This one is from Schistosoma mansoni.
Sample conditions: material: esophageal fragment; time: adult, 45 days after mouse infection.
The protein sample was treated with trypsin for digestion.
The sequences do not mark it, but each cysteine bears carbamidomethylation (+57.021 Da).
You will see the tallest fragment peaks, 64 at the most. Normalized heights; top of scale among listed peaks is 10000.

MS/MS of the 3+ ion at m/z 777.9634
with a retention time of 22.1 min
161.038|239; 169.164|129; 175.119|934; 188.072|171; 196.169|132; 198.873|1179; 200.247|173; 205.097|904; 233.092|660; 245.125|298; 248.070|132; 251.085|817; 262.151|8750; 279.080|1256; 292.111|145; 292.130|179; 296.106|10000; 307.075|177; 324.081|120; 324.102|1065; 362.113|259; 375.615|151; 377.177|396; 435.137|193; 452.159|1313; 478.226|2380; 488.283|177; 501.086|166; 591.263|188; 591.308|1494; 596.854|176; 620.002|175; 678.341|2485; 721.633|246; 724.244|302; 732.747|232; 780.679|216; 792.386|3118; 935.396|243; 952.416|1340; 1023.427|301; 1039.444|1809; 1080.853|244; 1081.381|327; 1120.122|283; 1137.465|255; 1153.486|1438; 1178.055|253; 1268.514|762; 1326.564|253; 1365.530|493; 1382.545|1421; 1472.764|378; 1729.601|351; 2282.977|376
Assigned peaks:
* 175.12 = y_1 +R
* 262.15 = y_2 +S
* 377.18 = y_3 +D
* 478.23 = y_4 +T
* 591.31 = y_5 +I
* 678.34 = y_6 +S
* 792.39 = y_7 +N
* 952.42 = y_8 +C
* 1039.44 = y_9 +S
* 1153.49 = y_10 +N
* 1268.51 = y_11 +D
* 1382.55 = y_12 +N
* 324.10 = b_2 +CY
* 452.16 = b_3 +Q
* 245.13 = y_2-NH3
* 935.40 = y_8-NH3
* 1365.53 = y_12-NH3
* 435.14 = b_3-NH3
* 296.11 = a_2
* 248.07 = internal-SC
* 292.13 = internal-YQ
* 362.11 = internal-CNS
Top candidate: CYQCNSHNDNSCNSITDSR
Estimated confidence: confident
Molecular formula: C87H134N32O38S3; From protein: Protein sleepless (G4LWX6); Measured neutral mass: 2330.868 Da